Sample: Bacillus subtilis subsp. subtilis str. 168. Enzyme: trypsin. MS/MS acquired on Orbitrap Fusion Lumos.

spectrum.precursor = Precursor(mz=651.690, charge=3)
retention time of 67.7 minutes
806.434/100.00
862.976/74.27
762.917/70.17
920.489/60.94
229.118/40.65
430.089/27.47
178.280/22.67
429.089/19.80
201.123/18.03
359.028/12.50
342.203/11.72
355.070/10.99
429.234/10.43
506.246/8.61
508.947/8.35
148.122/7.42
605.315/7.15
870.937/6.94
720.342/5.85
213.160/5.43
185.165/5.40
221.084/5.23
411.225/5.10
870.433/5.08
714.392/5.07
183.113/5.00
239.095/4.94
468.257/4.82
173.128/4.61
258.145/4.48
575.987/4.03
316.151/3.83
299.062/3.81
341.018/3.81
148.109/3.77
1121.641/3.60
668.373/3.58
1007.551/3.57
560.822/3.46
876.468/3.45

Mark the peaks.
y4 506.246, y5 +V 605.315, y6 +D 720.342, y12++ 714.392, y13++ +P 762.917, y14++ +S 806.434, y15++ +I 862.976, y16++ +D 920.489, b2 +ID 229.118, b3 +I 342.203, b4 +S 429.234, b9 1007.551, b10++ +L 560.822, y2-H2O 258.145, b4-H2O 411.225, a2 201.123, int(DIS) 316.151

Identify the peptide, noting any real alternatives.
IDISPPRVELLDVTEEK (high, 99%)

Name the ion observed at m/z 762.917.
You are looking at y13++ at m/z 762.917, which corresponds to the last 13 residues (PPRVELLDVTEEK), charge 2+.

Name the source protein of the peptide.
Flagellar motor switch phosphatase FliY (fliY, P24073), residues 161 to 177.